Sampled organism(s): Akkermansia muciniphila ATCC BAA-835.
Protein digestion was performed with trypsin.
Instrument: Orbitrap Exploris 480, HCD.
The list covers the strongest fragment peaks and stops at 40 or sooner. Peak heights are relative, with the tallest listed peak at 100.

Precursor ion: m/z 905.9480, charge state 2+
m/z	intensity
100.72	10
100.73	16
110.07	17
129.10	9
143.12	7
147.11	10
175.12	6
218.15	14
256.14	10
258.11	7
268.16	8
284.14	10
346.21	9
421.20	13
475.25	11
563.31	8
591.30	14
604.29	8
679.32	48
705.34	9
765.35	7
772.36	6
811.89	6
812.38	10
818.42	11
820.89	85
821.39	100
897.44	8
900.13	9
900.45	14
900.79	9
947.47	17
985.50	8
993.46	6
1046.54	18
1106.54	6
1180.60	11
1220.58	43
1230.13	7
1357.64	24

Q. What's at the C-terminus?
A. Lysine [K].

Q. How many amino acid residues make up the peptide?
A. The peptide is 15 residues long.

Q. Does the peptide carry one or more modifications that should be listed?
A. Modified: yes (propionamide on C6).

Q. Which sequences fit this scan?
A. GLPWHC[Propionamide]VELTEEQAK
Conf.: good, 90%

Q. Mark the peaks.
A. 147.11 is y1 | 218.15 is y2 | 346.21 is y3 | 475.25 is y4 | 604.29 is y5 | 705.34 is y6 | 818.42 is y7 | 947.47 is y8 | 1046.54 is y9 | 1220.58 is y10 | 1357.64 is y11 | 679.32 is y11++ | 772.36 is y12++ | 820.89 is y13++ | 268.16 is b3 | 591.30 is b5 | 765.35 is b6 | 993.46 is b8 | 1106.54 is b9 | 129.10 is y1-H2O | 811.89 is y13-H2O++ | 812.38 is y13-NH3++ | 143.12 is a2 | 563.31 is a5 | 256.14 is int(PW-CO) | 258.11 is int(EQ) | 284.14 is int(PW) | 421.20 is int(PWH) | 110.07 is imm. H | 821.39 is y13++ 13C